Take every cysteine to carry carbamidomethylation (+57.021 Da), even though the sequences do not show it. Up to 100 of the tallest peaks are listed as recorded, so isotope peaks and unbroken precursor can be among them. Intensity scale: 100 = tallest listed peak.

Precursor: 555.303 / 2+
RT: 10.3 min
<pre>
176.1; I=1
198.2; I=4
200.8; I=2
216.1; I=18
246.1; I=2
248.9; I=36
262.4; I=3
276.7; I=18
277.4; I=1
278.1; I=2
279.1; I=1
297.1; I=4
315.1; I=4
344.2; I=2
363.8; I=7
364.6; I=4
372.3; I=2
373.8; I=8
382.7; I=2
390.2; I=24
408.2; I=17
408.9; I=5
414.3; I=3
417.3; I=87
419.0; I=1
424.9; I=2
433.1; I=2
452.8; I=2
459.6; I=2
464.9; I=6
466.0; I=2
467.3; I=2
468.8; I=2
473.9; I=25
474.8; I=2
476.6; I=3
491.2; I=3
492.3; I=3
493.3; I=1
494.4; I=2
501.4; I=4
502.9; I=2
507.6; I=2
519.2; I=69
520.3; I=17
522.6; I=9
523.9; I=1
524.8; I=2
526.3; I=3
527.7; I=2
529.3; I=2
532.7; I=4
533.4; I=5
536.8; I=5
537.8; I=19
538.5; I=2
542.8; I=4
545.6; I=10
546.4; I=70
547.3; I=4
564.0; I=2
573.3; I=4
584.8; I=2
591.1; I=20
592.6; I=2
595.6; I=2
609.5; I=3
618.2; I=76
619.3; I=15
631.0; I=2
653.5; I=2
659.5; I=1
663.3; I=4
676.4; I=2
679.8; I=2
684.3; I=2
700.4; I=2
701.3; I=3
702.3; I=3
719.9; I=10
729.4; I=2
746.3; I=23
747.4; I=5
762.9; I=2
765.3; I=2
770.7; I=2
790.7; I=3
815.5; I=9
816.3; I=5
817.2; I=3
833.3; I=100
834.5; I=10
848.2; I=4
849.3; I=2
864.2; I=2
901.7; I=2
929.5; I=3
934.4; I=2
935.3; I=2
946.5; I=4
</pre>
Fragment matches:
ion	m/z
y3+ or b3-H2O+	390.2
b3+	408.2
y7++	473.9
y7-NH3+	929.5
y7+	946.5
Leading candidate: YPFRRQSR
Match confidence: confident
Modifications: none; Elemental formula: C49H76N18O12; Calculated monoisotopic mass: 1108.5890 Da; Bond coverage: 2 of 7; Protein match: Uncharacterized protein (C8U37_1029, A0A2T5IQ11); Location: 163-170; Organism: Trichococcus patagoniensis; Precursor neutral mass: 1108.591 Da

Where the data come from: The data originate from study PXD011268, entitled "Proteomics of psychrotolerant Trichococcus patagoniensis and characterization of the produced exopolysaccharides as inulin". The biological material was derived from Trichococcus patagoniensis. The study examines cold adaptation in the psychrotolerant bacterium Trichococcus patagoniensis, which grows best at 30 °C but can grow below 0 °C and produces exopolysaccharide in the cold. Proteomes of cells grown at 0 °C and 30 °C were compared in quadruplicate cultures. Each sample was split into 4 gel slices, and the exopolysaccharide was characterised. Sample conditions: strain: DSM 18806T; material: cells; treatment: growth at 0 °C; extract: French press lysate, in-gel tryptic digest; fraction: gel slice a. Protein digestion was performed with trypsin. How were the spectra acquired? On LTQ Orbitrap, using CID. Fragment tolerance: 0.5 m/z.